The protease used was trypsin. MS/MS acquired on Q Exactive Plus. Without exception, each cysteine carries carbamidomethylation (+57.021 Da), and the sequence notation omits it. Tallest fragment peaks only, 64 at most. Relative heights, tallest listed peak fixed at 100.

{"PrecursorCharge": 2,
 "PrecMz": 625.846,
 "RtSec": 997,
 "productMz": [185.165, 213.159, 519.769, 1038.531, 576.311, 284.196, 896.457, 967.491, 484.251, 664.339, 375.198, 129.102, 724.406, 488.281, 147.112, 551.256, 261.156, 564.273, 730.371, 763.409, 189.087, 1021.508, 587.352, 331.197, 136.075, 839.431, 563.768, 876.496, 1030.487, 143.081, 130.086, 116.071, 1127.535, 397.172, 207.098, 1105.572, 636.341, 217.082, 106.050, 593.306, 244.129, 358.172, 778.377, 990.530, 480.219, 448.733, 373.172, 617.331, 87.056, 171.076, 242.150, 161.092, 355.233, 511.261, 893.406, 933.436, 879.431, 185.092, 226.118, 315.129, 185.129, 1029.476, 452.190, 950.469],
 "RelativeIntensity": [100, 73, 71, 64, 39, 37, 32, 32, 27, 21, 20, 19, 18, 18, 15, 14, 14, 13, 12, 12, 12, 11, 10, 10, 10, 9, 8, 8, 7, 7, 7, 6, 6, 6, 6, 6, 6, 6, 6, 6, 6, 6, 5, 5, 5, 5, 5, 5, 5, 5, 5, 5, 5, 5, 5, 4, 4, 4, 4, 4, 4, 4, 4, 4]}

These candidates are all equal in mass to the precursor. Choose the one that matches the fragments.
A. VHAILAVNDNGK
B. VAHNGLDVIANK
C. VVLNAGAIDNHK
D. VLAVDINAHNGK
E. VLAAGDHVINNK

Final answer: E, VLAAGDHVINNK. b and y ions matched in the spectrum: 2 for A, 4 for B, 2 for C, 8 for D and 21 for E.

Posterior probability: 0.99
Ions assigned:
a2 185.165
b2 213.159
y10^2+ 519.769
y10 1038.531
y11^2+ 576.311
b3 284.196
y8 896.457
y9 967.491
y9^2+ 484.251
b7 664.339
y3 375.198
y1-H2O 129.102
y6 724.406
y4 488.281
y1 147.112
y2 261.156
b8 763.409
y10-NH3 1021.508
y5 587.352
y7 839.431
b9 876.496
internal AA 143.081
y1-NH3 130.086
a7 636.341
y2-NH3 244.129
y3-NH3 358.172
b10 990.530
y8^2+ 448.733
parent-NH3^2+ 617.331
imm. N 87.056
b4 355.233
y10-NH3^2+ 511.261
y8-NH3 879.431
internal AAGD 315.129
internal LA 185.129
y9-NH3 950.469